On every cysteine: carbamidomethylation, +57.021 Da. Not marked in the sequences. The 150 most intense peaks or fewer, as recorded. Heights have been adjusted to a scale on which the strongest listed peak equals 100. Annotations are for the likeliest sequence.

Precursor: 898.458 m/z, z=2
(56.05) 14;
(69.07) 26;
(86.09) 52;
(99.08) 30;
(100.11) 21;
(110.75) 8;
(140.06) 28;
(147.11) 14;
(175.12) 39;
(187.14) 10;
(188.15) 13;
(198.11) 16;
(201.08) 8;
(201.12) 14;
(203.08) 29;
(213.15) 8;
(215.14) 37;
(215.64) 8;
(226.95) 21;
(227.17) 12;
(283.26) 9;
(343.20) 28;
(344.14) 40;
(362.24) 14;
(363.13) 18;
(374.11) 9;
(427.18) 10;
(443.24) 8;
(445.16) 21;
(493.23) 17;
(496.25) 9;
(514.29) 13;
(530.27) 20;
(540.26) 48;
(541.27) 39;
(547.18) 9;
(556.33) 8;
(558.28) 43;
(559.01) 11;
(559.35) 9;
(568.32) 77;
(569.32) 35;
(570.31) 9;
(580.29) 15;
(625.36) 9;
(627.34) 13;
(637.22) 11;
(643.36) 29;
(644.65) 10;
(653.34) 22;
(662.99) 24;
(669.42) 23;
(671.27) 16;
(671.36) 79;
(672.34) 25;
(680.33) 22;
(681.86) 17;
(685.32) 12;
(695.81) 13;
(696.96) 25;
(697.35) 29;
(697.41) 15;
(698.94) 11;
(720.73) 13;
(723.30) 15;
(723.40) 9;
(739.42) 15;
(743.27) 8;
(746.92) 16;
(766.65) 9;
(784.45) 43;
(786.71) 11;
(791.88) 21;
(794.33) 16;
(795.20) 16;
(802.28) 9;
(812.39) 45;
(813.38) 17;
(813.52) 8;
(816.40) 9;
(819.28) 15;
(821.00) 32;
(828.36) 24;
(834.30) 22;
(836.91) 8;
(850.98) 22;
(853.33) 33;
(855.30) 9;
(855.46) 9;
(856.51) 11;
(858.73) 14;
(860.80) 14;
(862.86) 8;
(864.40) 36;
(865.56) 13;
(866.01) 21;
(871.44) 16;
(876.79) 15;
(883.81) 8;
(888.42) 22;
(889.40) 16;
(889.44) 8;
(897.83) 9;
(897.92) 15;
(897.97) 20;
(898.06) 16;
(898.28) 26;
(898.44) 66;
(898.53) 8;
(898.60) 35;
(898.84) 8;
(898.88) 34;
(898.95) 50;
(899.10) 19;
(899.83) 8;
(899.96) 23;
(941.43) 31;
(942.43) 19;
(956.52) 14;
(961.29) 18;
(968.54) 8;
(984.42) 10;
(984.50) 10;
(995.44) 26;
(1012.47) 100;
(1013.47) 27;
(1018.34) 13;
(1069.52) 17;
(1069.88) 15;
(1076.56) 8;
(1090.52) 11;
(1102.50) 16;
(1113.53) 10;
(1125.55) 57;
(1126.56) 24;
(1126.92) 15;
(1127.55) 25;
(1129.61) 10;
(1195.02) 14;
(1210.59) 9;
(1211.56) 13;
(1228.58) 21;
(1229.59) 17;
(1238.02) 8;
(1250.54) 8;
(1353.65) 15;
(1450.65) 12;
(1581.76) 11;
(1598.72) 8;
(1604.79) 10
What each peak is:
175.12: y1 +R
343.20: y3 +PA
568.32: y5 +PQ
697.35: y6 +E
812.39: y7 +D
941.43: y8 +E
1012.47: y9 +A
1125.55: y10 +I
1353.65: y12 +DI
1581.76: y14 +LD
215.14: b2 +TL
443.24: b4 +LD
558.28: b5 +D
671.36: b6 +I
784.45: b7 +I
855.46: b8 +A
984.50: b9 +E
1228.58: b11 +DE
680.33: y6-NH3
995.44: y9-NH3
1450.65: y13-H2O
540.26: b5-H2O
653.34: b6-H2O
1210.59: b11-H2O
1604.79: b15-NH3
187.14: a2
643.36: a6
956.52: a9
889.44: precursor-H2O(2+)
445.16: internal-AEDE
86.09: imm. L/I
569.32: y5+i
942.43: y8+i
1013.47: y9+i
1126.56: y10+i
1229.59: b11+i
Best candidate: TLLDDIIAEDEPQPAR [very high, 99%]
Modifications: none
Chemical formula: C77H126N20O29
Calculated mass: 1794.9000 Da
Share of listed intensity explained: 37%
Organism: Haloferax mediterranei
Precursor neutral mass: 1794.901 Da
Order not shown by the fragments: T1-L2, L3-D4, P12-Q13, P14-A15

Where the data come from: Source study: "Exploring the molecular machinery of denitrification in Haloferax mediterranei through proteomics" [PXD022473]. Species of origin: Haloferax mediterranei ATCC 33500. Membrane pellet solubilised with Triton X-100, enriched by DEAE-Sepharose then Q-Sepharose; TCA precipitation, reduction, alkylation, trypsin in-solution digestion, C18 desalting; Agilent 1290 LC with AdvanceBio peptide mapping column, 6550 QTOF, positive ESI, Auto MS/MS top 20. Experimental condition: strain: R-4 (ATCC 33500); material: membrane fraction (detergent micelles); genotype: wild type; treatment: anaerobic with 50 mM nitrate (denitrifying); time: 6 days anaerobic incubation; medium: 20% salt water with 0.5% yeast extract; extract: Triton X-100 solubilised membrane proteins; method: reversed-phase peptide LC, positive ESI QTOF, Auto MS/MS. Protease: trypsin. The fragments were produced by CID.